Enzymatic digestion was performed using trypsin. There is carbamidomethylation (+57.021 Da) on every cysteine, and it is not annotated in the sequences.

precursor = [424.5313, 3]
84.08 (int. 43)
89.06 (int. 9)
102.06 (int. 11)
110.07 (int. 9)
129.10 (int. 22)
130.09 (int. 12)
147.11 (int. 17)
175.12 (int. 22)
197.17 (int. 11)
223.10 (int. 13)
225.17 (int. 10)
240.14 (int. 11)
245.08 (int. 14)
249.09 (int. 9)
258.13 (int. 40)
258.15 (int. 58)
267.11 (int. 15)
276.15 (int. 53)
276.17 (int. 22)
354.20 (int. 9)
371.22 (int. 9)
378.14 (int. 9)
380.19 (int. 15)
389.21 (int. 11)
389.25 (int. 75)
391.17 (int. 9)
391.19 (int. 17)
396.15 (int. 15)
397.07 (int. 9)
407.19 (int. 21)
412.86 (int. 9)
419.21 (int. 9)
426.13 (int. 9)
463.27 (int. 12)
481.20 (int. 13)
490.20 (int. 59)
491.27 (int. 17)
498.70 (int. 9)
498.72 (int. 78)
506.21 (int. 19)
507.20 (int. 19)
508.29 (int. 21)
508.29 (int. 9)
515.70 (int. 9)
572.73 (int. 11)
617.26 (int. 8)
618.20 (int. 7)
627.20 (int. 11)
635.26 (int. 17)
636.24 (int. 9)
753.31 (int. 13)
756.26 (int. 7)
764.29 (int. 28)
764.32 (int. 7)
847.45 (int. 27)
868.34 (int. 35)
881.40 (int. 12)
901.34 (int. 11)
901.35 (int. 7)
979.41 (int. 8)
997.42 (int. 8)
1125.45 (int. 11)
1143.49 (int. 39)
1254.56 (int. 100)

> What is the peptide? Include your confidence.
KIEHEEDDEK - high, 90%

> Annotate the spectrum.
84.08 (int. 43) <imm(K-NH3)>
89.06 (int. 9) <unassigned>
102.06 (int. 11) <unassigned>
110.07 (int. 9) <imm(H)>
129.10 (int. 22) <y(1)-H2O>
130.09 (int. 12) <y(1)-NH3>
147.11 (int. 17) <y(1)>
175.12 (int. 22) <unassigned>
197.17 (int. 11) <unassigned>
223.10 (int. 13) <unassigned>
225.17 (int. 10) <unassigned>
240.14 (int. 11) <unassigned>
245.08 (int. 14) <unassigned>
249.09 (int. 9) <unassigned>
258.13 (int. 40) <unassigned>
258.15 (int. 58) <y(2)-H2O>
267.11 (int. 15) <int EH>
276.15 (int. 53) <y(2)>
276.17 (int. 22) <unassigned>
354.20 (int. 9) <b(3)-NH3>
371.22 (int. 9) <b(3)>
378.14 (int. 9) <unassigned>
380.19 (int. 15) <int IEH>
389.21 (int. 11) <unassigned>
389.25 (int. 75) <unassigned>
391.17 (int. 9) <unassigned>
391.19 (int. 17) <y(3)>
396.15 (int. 15) <int EHE>
397.07 (int. 9) <unassigned>
407.19 (int. 21) <unassigned>
412.86 (int. 9) <unassigned>
419.21 (int. 9) <unassigned>
426.13 (int. 9) <unassigned>
463.27 (int. 12) <unassigned>
481.20 (int. 13) <unassigned>
490.20 (int. 59) <b(8)-NH3^2>
491.27 (int. 17) <b(4)-NH3>
498.70 (int. 9) <unassigned>
498.72 (int. 78) <b(8)^2>
506.21 (int. 19) <y(4)>
507.20 (int. 19) <y(8)-NH3^2>
508.29 (int. 21) <unassigned>
508.29 (int. 9) <b(4)>
515.70 (int. 9) <y(8)^2>
572.73 (int. 11) <unassigned>
617.26 (int. 8) <unassigned>
618.20 (int. 7) <unassigned>
627.20 (int. 11) <unassigned>
635.26 (int. 17) <y(5)>
636.24 (int. 9) <unassigned>
753.31 (int. 13) <unassigned>
756.26 (int. 7) <unassigned>
764.29 (int. 28) <y(6)>
764.32 (int. 7) <unassigned>
847.45 (int. 27) <unassigned>
868.34 (int. 35) <unassigned>
881.40 (int. 12) <b(7)>
901.34 (int. 11) <unassigned>
901.35 (int. 7) <y(7)>
979.41 (int. 8) <b(8)-NH3>
997.42 (int. 8) <unassigned>
1125.45 (int. 11) <b(9)>
1143.49 (int. 39) <y(9)>
1254.56 (int. 100) <unassigned>

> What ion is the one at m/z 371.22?
m/z 371.22 = b(3); the first 3 residues (KIE), charge 1+.

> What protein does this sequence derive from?
Lipoprotein (F7218_02860, A0A7K1NZE9, Helicobacter pylori), residues 53 to 62; it is shared, with other genes numbering 1.

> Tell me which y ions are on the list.
y1, y2, y3, y4, y5, y6, y7, y8 and y9.

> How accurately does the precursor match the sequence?
Compared with the calculated m/z (424.5299), the error amounts to +3.4 ppm.